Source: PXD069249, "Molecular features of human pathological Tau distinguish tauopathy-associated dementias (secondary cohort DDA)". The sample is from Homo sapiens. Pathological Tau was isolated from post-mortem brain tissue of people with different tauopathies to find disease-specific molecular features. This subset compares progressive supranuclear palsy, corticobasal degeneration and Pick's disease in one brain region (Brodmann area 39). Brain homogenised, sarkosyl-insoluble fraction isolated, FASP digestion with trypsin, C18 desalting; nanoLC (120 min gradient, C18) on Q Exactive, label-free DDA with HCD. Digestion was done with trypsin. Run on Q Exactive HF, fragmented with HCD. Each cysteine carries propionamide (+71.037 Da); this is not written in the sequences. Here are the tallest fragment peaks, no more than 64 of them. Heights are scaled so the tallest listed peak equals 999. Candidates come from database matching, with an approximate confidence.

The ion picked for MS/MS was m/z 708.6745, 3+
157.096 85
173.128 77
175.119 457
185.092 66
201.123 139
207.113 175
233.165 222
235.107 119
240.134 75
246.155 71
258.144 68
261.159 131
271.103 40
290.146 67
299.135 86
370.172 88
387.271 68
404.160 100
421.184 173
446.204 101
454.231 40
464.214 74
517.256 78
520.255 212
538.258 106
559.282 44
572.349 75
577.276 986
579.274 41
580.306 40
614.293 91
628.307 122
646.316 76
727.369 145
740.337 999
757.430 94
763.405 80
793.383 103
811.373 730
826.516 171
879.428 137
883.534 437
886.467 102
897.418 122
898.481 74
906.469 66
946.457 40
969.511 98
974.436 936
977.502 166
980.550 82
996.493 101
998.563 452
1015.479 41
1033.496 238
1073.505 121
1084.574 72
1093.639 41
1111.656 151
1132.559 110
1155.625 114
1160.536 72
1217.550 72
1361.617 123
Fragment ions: 157.096 int VG | 173.128 a2 | 175.119 y1 | 201.123 b2 | 207.113 int FS-CO | 235.107 int FS | 240.134 b3-H2O | 258.144 b3 | 290.146 y2 | 404.160 y3-NH3 | 421.184 y3 | 520.255 y4 | 559.282 b6-H2O | 577.276 y5 | 646.316 b7-H2O | 740.337 y6 | 763.405 b8 | 811.373 y7 | 946.457 b11-H2O | 974.436 y8 | 1033.496 b12-H2O | 1073.505 y9 | 1132.559 b13-H2O | 1160.536 y10 | 1217.550 y11 | 1361.617 y13
Likeliest peptide: ISGATFSVGSGSVYAYGVMDR
Assignment confidence: 99%
PTMs: none
Precursor error: +1.1 ppm
Share of listed intensity explained: 60%
Source protein: Proteasome subunit beta type-5 (PSMB5, P28074)
Neutral mass: 2123.002 Da
Probable second peptide in the scan: SPPTSASVSTVIDGPTQILVR (3+), giving 185.092 b2 | 387.271 y3 | 826.516 y7 | 883.534 y8 | 998.563 y9